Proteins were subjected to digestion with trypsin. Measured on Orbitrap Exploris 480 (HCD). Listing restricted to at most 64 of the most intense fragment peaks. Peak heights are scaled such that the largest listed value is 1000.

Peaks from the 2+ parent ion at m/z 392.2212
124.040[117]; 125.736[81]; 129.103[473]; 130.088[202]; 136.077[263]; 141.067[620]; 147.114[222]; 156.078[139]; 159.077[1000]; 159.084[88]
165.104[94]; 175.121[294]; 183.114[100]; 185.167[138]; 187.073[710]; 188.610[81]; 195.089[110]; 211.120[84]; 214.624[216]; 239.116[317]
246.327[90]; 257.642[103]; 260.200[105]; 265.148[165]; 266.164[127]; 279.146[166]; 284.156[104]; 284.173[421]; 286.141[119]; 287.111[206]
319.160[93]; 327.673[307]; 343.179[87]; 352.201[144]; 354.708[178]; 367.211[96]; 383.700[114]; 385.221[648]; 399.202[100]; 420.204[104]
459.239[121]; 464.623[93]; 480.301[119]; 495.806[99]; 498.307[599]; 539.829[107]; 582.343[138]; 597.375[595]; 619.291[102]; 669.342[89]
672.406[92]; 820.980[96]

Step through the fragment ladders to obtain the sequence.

The 2+ precursor at m/z 392.2212 corresponds to a neutral mass of 782.428 Da.

y-ion series, C-terminus onward, starting at 19.018 (water plus a proton):
y1 147.114: +128.096 = K
y2 284.173: +137.059 = H
y3 385.221: +101.048 = T
y4 498.307: +113.086 = L/I
y5 597.375: +99.068 = V
From the final y ion to the full peptide (MH+): 186.06 = possibly W, or A + D, or E + G (order not shown)

From the N-terminus, the b series, with one proton (1.007) as its origin:
b(n) 187.073: +186.066 = possibly W, or A + D, or E + G (order not shown)
b(n) 286.141: +99.068 = V

These steps get as far as <gap 186.066>VLTHK, leaving the gaps open. L stands for leucine or isoleucine, which have the same mass.

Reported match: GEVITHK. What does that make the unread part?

- GE: calculated 186.064, observed 186.066
The whole peptide comes to 782.429 Da, against 782.428 measured.

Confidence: 99%
What each peak is:
159.077  a_2
187.073  b_2
385.221  y_3
498.307  y_4
597.375  y_5
129.103  y_1-H2O
284.173  y_2
239.116  TH internal
147.114  y_1
130.088  y_1-NH3
354.708  y_6-H2O++
352.201  ITH internal
266.164  y_2-H2O
286.141  b_3
480.301  y_4-H2O
367.211  y_3-H2O
211.120  TH-CO internal